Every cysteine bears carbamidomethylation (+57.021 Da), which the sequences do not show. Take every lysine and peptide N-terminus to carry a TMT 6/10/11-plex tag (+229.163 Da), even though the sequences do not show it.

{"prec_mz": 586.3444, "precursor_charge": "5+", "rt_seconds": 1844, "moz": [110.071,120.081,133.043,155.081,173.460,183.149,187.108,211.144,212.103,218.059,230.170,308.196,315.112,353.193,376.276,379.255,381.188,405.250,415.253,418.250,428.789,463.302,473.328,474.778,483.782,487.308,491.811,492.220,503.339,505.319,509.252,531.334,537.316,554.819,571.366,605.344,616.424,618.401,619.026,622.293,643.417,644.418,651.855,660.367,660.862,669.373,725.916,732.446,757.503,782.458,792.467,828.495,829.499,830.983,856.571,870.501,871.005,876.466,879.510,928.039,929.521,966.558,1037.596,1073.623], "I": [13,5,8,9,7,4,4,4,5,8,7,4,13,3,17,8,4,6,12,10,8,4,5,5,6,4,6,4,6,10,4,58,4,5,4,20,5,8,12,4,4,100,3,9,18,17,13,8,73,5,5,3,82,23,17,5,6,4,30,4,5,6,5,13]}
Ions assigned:
ion	m/z
y1	376.276
y2	505.319
y3	618.401
y4	732.446
y5	829.499
y5(2+)	415.253
y6	966.558
y6(2+)	483.782
y7	1037.596
y8(2+)	554.819
y9(2+)	605.344
y10(2+)	669.373
y11(2+)	725.916
y12(2+)	782.458
y13(2+)	830.983
y14(2+)	879.510
y15(2+)	928.039
y15(3+)	619.026
b2	418.250
b3	531.334
b4	644.418
b5	757.503
b6	856.571
b8	1073.623
y2-H2O	487.308
y6-H2O(2+)	474.778
y10-H2O(2+)	660.367
y10-NH3(2+)	660.862
y14-H2O(2+)	870.501
y14-NH3(2+)	871.005
a3	503.339
a4	616.424
internal GP	155.081
internal PL-CO	183.149
internal PL	211.144
internal PN	212.103
internal CG	218.059
internal PPL	308.196
internal CGP	315.112
internal TAAH	381.188
internal PPPL	405.250
immonium H	110.071
immonium C(cam)	133.043
intact tag	230.170
Interpretation: STLILVCGPPPLIQTAAHPNLEK
ID confidence: confident
Chemical formula: C127[13C]8H225N31[15N]2O36S | Calculated mass: 2926.6720 Da | Protein's organism: Homo sapiens

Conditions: Taxonomy: Homo sapiens. The sample: material: sperm from semen; clinical group: normal. Cleavage enzyme: trypsin. Fragmentation by HCD; spectra measured on Orbitrap Fusion.